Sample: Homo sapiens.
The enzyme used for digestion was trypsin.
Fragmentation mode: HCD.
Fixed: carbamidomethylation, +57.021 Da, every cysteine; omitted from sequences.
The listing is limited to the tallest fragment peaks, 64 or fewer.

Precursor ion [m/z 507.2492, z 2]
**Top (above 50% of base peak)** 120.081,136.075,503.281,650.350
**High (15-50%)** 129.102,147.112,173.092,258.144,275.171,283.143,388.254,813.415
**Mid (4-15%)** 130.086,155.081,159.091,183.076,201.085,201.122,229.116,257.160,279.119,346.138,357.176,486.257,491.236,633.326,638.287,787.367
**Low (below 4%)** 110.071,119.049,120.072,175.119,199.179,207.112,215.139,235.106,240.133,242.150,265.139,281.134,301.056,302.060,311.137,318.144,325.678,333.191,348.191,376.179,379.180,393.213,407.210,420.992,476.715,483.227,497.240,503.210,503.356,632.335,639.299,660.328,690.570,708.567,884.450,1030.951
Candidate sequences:
1. EAYFN[Deamidated]LQK (confidence 99%)
Chemical formula: C47H68N10O15 | Monoisotopic mass: 1012.4866 Da | Matched intensity: 83% | Source protein: Tetratricopeptide repeat protein 23-like (TTC23L, Q6PF05) | Protein positions: 182-189
Annotated peaks: 136.075 = Imm-Y, 503.281 = y4, 650.350 = y5, 120.081 = Imm-F, 813.415 = y6, 388.254 = y3, 283.143 = int. YF-CO, 173.092 = a2, 147.112 = y1, 258.144 = y2-NH3, 275.171 = y2, 129.102 = y1-H2O, 486.257 = y4-NH3, 130.086 = y1-NH3, 201.085 = b2, 183.076 = b2-H2O, 201.122 = int. N[Deamidated]L-CO, 257.160 = y2-H2O, 633.326 = y5-NH3, 357.176 = int. N[Deamidated]LQ, 346.138 = b3-H2O, 229.116 = int. N[Deamidated]L, 884.450 = y7, 207.112 = int. AY-CO, 407.210 = y6^2+, 325.678 = y5^2+, 235.106 = int. AY, 242.150 = int. LQ, 311.137 = int. YF